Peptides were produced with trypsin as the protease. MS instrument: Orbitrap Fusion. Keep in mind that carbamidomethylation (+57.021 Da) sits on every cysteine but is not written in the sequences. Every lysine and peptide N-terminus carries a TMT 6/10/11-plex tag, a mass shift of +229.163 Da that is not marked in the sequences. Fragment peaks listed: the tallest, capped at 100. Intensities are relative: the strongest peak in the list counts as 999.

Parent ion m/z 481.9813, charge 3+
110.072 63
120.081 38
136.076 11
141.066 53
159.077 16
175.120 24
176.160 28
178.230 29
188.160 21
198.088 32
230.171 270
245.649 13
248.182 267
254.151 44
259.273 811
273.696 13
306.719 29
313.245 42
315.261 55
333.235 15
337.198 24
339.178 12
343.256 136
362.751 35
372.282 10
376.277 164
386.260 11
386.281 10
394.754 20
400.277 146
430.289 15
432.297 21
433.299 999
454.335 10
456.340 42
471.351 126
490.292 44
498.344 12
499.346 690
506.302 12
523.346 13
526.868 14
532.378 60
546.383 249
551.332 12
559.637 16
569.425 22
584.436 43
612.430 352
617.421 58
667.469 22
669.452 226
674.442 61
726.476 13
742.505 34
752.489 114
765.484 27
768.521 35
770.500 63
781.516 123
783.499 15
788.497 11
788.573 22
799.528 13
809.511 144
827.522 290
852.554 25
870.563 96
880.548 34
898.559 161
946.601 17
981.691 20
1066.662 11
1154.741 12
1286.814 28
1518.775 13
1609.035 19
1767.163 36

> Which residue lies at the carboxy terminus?
It is lysine (K).

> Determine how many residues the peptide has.
A total of 11 residues.

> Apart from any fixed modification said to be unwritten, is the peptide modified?
No modification to report.

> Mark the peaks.
141.066: int(GT-H2O); 159.077: int(GT); 230.171: tag ion; 273.696: y3++; 315.261: a1; 343.256: b1; 372.282: a2; 376.277: y1; 400.277: b2; 433.299: y2; 471.351: a3; 499.346: b3; 546.383: y3; 584.436: a4; 612.430: b4; 617.421: y4; 669.452: b5; 674.442: y5; 742.505: a6; 752.489: b6-H2O; 770.500: b6; 799.528: a7; 809.511: b7-H2O; 827.522: b7; 870.563: a8; 880.548: b8-H2O; 898.559: b8

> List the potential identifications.
IGVIGTGAIGK
Conf.: 99%

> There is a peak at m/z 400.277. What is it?
The ion b2 accounts for m/z 400.277: the first 2 residues (IG), charge 1+.

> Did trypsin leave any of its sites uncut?
No missed cleavages.

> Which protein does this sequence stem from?
Inositol 2-dehydrogenase/D-chiro-inositol 3-dehydrogenase (iolG, P26935), residues 5 to 15.